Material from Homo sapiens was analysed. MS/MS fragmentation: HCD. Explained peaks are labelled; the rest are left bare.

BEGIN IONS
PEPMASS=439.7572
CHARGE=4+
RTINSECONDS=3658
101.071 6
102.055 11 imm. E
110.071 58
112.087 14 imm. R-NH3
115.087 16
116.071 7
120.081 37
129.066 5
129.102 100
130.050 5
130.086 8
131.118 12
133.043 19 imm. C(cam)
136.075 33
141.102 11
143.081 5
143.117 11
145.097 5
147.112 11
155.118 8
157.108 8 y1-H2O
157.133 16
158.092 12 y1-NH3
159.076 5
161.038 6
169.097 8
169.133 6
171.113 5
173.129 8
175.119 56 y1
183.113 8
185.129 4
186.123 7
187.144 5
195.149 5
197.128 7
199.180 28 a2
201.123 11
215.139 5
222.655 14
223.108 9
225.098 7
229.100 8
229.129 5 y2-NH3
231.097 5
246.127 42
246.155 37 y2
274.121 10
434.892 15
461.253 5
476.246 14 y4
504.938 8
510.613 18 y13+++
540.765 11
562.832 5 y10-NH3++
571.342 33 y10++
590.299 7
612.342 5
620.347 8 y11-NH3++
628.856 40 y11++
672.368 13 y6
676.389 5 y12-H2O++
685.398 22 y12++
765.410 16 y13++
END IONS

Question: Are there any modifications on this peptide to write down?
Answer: Yes, the peptide bears carbamidomethylation on C3.

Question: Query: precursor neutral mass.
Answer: The value is 1755.000 Da, the product of (m/z − 1.00728) and 4.

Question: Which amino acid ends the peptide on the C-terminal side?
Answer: Arginine [R].

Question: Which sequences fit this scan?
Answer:
* LLC[Carbamidomethyl]LDGKRKPVTEAR (confidence 99%)

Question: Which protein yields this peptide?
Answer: Lactotransferrin (LTF, P02788), residues 592 to 606.

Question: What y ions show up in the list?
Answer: y1, y2, y4, y6, y10, y11, y12 and y13.

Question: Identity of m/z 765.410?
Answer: That peak, m/z 765.410, is y13++: the last 13 residues (CLDGKRKPVTEAR), charge 2+.

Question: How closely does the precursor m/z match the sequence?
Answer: The calculated value is m/z 439.7529, and the resulting error is +9.8 ppm.